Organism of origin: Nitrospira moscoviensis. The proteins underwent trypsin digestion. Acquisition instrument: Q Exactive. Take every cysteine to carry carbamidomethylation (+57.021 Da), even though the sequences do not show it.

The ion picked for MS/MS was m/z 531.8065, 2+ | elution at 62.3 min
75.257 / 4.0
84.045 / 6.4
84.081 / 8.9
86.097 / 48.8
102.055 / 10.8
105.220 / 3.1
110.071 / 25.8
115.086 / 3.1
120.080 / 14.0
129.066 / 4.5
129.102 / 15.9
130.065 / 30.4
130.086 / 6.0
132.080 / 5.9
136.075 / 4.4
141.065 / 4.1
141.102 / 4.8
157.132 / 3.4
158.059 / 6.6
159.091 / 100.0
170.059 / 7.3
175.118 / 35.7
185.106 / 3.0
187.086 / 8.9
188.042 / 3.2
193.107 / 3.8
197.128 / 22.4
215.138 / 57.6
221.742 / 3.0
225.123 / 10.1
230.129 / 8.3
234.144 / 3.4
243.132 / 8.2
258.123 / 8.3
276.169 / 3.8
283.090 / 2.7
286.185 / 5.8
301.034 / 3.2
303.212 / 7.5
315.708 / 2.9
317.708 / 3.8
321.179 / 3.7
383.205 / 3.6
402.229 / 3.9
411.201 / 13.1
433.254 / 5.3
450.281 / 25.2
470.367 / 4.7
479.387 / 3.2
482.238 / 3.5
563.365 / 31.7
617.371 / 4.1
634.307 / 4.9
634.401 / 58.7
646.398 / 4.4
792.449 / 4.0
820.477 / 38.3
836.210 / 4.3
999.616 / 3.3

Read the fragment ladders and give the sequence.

Precursor m/z 531.8065 at 2+ works out to 1061.598 Da neutral mass.

y series read C-terminus first; origin at water plus a proton (19.018):
y1 175.118: +156.100 = R
y2 303.212: +128.094 = K
y3 450.281: +147.069 = F
y4 563.365: +113.084 = L/I
y5 634.401: +71.036 = A
y6 820.477: +186.076 = W
From the last y ion to the whole peptide (MH+): 242.13 = a gap that fits E + L/I, or K + N (order open)

That gives [242.13 Da]WALFKR; these steps do not settle the rest. Read L as L or I.

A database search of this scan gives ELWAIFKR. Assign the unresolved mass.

The gap of 242.13 is EL, calculated 242.127.
Peptide mass: 1061.602 Da (calculated).

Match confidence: near certain, 99%
Identified fragments:
| m/z | ion |
|---|---|
| 84.05 | immonium E-H2O |
| 84.08 | immonium K-NH3 |
| 86.10 | immonium L/I |
| 102.06 | a1 |
| 120.08 | immonium F |
| 159.09 | immonium W |
| 175.12 | y1 |
| 215.14 | a2 |
| 225.12 | b2-H2O |
| 230.13 | internal-WA-CO |
| 243.13 | b2 |
| 258.12 | internal-WA |
| 276.17 | internal-FK |
| 286.19 | y2-NH3 |
| 303.21 | y2 |
| 317.71 | y5(2+) |
| 402.23 | y6-NH3(2+) |
| 411.20 | b3-H2O |
| 433.25 | y3-NH3 |
| 450.28 | y3 |
| 482.24 | b4-H2O |
| 563.37 | y4 |
| 617.37 | y5-NH3 |
| 634.40 | y5 |
| 820.48 | y6 |